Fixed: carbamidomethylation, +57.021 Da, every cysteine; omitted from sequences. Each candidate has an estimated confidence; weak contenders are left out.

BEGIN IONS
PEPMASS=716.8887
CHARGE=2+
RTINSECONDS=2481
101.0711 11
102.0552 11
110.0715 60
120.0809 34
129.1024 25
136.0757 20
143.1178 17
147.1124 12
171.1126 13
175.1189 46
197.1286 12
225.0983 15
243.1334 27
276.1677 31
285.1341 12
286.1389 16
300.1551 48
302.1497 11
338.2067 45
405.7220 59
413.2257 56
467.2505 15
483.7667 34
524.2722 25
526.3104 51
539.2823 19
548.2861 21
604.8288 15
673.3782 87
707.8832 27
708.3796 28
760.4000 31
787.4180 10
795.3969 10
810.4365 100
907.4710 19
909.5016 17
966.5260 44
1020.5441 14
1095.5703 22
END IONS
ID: [Gln->pyro-Glu]-QILEGVHFLHTR (confidence 0.99)
PTMs: cyclisation to pyroglutamate on the N-terminus; Chemical formula: C66H101N19O17; Mass error: +0.4 ppm; Measured neutral mass: 1431.763 Da; Residues whose order the peaks leave open: Q1-I2
Identified fragments:
Q immonium	101.0711
E immonium	102.0552
H immonium	110.0715
F immonium	120.0809
y1	175.1189
a2	197.1286
internal LE	243.1334
y2	276.1677
internal HF	285.1341
internal EGV	286.1389
internal LEG	300.1551
b3	338.2067
y6^2	405.7220
y3	413.2257
b4	467.2505
y8^2	483.7667
b5	524.2722
y4	526.3104
y9-18^2	539.2823
y9^2	548.2861
y10^2	604.8288
y5	673.3782
p-18^2	707.8832
p-17^2	708.3796
b7	760.4000
y6	810.4365
b8	907.4710
y7	909.5016
y8	966.5260
b9	1020.5441
y9	1095.5703

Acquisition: organism=Homo sapiens. Recorded for this sample: run type: fraction series; strain: MHCC97H; material: cells; health: hepatocellular carcinoma; method: Q Exactive, data-dependent LC-MS/MS. Spectra were acquired by HCD fragmentation.